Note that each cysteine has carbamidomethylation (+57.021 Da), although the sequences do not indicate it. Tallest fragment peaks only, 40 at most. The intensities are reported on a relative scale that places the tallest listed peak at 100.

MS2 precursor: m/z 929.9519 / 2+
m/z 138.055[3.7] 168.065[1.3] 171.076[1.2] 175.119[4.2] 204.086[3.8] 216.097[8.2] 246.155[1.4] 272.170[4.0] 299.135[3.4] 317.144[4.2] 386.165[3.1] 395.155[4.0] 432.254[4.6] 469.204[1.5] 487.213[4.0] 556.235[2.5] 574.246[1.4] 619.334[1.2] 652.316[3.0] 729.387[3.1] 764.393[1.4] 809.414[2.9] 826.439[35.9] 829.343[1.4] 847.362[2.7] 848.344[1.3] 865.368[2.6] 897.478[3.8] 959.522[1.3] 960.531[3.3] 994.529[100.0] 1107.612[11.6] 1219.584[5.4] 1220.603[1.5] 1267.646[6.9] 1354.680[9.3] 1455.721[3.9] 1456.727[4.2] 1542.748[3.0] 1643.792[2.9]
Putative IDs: {"SQTSTSCLPAPPAESVAR": 0.99}
Formula: C76H127N23O29S
Theoretical neutral mass: 1857.8891 Da
Mass error: +0.1 ppm
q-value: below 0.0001
Protein match: Amyloid beta precursor protein binding family B member 1 (Apbb1, Q9QXJ1)
Residues: 666-683
Species: Mus musculus
Precursor neutral mass: 1857.889 Da
What each peak is:
y1: 175.12
b2: 216.10
y2: 246.16
b3-H2O: 299.14
b3: 317.14
b4-H2O: 386.17
y4: 432.25
b5-H2O: 487.21
b6-H2O: 574.25
y7: 729.39
y8-NH3: 809.41
y8: 826.44
b8-H2O: 847.36
b8-NH3: 848.34
b8: 865.37
y9: 897.48
y10: 994.53
y11: 1107.61
y12: 1267.65
y13: 1354.68
y14: 1455.72
y14 13C: 1456.73
y15: 1542.75
y16: 1643.79

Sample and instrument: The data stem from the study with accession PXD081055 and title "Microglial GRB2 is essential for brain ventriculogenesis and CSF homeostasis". This sample is of Mus musculus origin. The sample: material: whole brain; genotype: microglia-specific Grb2 knockout (Cx3cr1-Cre Grb2 fl/fl); health: hydrocephalus. For digestion, trypsin was used. Mass spectrometer: Q Exactive Plus. Fragmentation method: HCD.